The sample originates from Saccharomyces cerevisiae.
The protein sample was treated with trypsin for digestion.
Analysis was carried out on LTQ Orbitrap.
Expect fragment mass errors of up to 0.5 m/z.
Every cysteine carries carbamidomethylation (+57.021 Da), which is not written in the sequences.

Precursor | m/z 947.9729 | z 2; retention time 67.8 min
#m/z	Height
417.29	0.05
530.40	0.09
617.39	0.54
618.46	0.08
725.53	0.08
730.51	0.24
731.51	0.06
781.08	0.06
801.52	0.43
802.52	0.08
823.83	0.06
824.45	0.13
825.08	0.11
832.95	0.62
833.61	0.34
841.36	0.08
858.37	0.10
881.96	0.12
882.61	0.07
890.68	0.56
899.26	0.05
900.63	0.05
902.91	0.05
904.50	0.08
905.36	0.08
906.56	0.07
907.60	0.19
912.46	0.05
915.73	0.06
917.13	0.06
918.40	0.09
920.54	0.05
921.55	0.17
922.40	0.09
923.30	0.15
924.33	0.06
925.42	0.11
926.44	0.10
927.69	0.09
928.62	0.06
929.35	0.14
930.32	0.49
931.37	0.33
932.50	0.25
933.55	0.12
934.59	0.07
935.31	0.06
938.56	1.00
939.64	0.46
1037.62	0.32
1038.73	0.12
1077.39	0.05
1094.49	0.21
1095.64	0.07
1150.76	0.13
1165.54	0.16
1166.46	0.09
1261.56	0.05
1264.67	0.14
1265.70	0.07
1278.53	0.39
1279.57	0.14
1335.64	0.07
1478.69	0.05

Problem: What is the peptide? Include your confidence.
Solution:
* DDSQNANLVHAISLQNR (99%)

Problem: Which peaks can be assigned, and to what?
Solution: y3 417.29 | y4 530.40 | y5 617.39 | y5 isotope 618.46 | y13^2+ 725.53 | y6 730.51 | y6 isotope 731.51 | y7 801.52 | y7 isotope 802.52 | y15^2+ 832.95 | b8-NH3 841.36 | b8 858.37 | y16^2+ 890.68 | y8-H2O 920.54 | y8-NH3 921.55 | y8-NH3 isotope 922.40 | y8 938.56 | y8 isotope 939.64 | y9 1037.62 | y9 isotope 1038.73 | b10-NH3 1077.39 | b10 1094.49 | b10 isotope 1095.64 | y10 1150.76 | b11 1165.54 | b11 isotope 1166.46 | b12-NH3 1261.56 | y11 1264.67 | y11 isotope 1265.70 | b12 1278.53 | b12 isotope 1279.57 | y12 1335.64 | b14 1478.69

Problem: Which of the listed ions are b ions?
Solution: b8, b10, b11, b12 and b14.

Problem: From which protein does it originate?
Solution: Nucleus-vacuole junction protein 2 (NVJ2, Q06833), residues 146 to 162.

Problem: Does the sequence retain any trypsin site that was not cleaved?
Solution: No, none.

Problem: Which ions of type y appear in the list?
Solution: y3, y4, y5, y6, y7, y8, y9, y10, y11, y12, y13, y15 and y16.